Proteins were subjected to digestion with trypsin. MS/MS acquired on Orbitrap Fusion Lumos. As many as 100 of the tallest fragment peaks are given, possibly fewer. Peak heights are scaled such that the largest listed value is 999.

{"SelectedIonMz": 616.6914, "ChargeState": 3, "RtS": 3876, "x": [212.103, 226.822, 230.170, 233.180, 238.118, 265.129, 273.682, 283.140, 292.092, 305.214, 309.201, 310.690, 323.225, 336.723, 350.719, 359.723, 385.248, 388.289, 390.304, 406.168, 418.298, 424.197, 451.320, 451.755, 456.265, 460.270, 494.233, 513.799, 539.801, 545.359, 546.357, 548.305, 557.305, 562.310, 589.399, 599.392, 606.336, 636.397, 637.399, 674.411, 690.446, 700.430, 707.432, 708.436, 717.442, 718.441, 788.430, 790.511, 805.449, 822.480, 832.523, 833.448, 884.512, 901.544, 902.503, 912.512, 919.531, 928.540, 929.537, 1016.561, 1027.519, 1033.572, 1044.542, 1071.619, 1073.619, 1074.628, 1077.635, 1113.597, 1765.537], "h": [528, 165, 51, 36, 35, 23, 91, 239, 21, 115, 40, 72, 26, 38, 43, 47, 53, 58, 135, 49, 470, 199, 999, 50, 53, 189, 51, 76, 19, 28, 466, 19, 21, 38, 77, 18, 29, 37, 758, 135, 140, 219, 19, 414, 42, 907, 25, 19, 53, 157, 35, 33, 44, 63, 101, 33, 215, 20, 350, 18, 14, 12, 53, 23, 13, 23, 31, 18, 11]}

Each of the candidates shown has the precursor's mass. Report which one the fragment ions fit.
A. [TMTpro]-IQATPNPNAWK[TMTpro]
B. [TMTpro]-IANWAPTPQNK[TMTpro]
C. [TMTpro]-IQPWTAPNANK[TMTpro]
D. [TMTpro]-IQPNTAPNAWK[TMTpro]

Candidate A. Matched b and y ions per candidate: 11 for A, 2 for B, 4 for C and 9 for D.

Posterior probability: 0.99
Ion assignments: 212.103 is internal-PN | 283.140 is internal-PNA | 305.214 is tag ion | 310.690 is y2-NH3++ | 390.304 is a1 | 418.298 is b1 | 451.320 is y1 | 451.755 is y5-NH3++ | 460.270 is y5++ | 494.233 is internal-PNPNA | 546.357 is b2 | 557.305 is y7-NH3++ | 589.399 is a3 | 637.399 is y2 | 690.446 is a4 | 700.430 is b4-H2O | 708.436 is y3 | 718.441 is b4 | 805.449 is y4-NH3 | 822.480 is y4 | 901.544 is a6 | 902.503 is y5-NH3 | 912.512 is b6-NH3 | 919.531 is y5 | 929.537 is b6 | 1033.572 is y6 | 1113.597 is y7-NH3